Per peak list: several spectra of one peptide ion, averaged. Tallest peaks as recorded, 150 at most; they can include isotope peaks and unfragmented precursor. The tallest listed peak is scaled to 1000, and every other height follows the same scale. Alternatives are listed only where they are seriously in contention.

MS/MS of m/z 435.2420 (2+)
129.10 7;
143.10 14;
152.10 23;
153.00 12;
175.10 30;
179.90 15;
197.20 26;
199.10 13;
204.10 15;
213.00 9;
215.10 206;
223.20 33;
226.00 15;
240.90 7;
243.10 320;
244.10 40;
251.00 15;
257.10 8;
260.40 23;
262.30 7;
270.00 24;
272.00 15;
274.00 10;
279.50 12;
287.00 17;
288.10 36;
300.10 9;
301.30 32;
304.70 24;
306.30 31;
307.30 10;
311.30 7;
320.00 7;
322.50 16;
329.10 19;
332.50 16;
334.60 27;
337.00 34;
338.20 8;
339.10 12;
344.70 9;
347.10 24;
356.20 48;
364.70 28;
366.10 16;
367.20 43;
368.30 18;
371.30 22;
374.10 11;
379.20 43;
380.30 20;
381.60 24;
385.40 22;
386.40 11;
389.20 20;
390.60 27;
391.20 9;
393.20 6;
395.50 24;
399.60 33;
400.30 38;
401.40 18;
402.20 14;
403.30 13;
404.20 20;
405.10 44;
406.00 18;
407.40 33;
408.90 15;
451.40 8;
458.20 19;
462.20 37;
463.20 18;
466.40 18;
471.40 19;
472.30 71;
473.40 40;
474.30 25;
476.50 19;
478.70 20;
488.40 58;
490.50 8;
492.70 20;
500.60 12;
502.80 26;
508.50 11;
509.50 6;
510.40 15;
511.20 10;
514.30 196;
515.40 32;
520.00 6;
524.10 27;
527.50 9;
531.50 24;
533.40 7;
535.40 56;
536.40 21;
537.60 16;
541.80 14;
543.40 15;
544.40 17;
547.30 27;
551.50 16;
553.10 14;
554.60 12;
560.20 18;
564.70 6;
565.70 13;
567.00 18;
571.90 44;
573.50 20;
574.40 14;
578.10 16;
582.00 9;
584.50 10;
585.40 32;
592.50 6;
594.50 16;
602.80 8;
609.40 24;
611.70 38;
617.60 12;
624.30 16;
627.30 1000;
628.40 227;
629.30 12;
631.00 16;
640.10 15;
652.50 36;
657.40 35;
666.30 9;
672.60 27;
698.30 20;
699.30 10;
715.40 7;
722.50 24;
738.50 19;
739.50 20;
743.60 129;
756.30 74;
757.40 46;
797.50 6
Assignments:
367.20 → y3+ +YGK
514.30 → y4+ +F
627.30 → y5+ +L
756.30 → y6+ +E
243.10 → b2+ +LE
356.20 → b3+ +L
215.10 → a2+
515.40 → y4+ 13C
628.40 → y5+ 13C
757.40 → y6+ 13C
Sequence: LELFYGK (high)
Mods: none
Elemental formula: C43H64N8O11
Theoretical neutral mass: 868.4695 Da
Bonds covered: 4 of 6
Source protein: Putative inorganic phosphate transporter C8E4.01c (SPBC8E4.01c, O42885)
Taxon: Schizosaccharomyces pombe

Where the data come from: The material is from Schizosaccharomyces pombe. The technique used to fragment the peptides was CID. Low-resolution MS/MS; allow 0.5 m/z on fragment masses.